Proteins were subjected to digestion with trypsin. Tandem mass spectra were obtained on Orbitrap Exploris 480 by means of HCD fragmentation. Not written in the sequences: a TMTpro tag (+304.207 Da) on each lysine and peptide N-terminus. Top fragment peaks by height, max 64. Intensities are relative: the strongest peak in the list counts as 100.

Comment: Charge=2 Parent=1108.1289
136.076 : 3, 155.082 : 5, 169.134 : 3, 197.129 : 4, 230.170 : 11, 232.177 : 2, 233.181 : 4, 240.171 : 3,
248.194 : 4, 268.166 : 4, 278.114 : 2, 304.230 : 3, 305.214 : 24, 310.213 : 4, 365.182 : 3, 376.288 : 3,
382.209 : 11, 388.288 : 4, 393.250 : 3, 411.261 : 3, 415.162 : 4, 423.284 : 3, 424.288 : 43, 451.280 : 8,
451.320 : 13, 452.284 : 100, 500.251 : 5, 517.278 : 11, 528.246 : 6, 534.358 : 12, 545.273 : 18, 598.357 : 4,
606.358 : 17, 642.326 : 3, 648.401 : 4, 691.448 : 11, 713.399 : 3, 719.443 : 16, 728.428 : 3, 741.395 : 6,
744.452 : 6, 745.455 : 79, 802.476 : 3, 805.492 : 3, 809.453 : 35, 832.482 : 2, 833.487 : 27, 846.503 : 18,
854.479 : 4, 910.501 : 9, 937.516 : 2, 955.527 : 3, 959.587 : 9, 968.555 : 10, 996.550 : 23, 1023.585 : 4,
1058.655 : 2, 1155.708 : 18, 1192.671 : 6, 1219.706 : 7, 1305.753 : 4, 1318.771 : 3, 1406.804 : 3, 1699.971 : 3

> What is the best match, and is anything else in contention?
{"FPGINYPVLTPNM(ox)K": 0.99}

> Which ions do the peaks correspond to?
136.076 -> Imm-Y | 155.082 -> PG internal | 169.134 -> PV-CO internal | 197.129 -> PV internal | 268.166 -> PGI internal | 278.114 -> NY internal | 305.214 -> whole tag | 310.213 -> PVL internal | 382.209 -> PGIN internal | 411.261 -> PVLT internal | 424.288 -> a1 | 451.320 -> y1 | 452.284 -> b1 | 534.358 -> y2-CH4SO | 545.273 -> PGINY internal | 598.357 -> y2 | 606.358 -> b3 | 642.326 -> PGINYP internal | 648.401 -> y3-CH4SO | 691.448 -> a4 | 719.443 -> b4 | 745.455 -> y4-CH4SO | 805.492 -> a5 | 809.453 -> y4 | 833.487 -> b5 | 846.503 -> y5-CH4SO | 910.501 -> y5 | 959.587 -> y6-CH4SO | 968.555 -> a6 | 996.550 -> b6 | 1023.585 -> y6 | 1058.655 -> y7-CH4SO | 1155.708 -> y8-CH4SO | 1192.671 -> b8 | 1219.706 -> y8 | 1305.753 -> b9 | 1318.771 -> y9-CH4SO | 1406.804 -> b10 | 1699.971 -> y13-CH4SO

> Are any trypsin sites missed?
There are none.

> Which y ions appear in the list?
y1, y2, y4, y5, y6 and y8.

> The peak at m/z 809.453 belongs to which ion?
m/z 809.453 is assigned as y4, that is, the last 4 residues (PNMK), charge 1+.

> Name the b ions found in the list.
b1, b3, b4, b5, b6, b8, b9 and b10.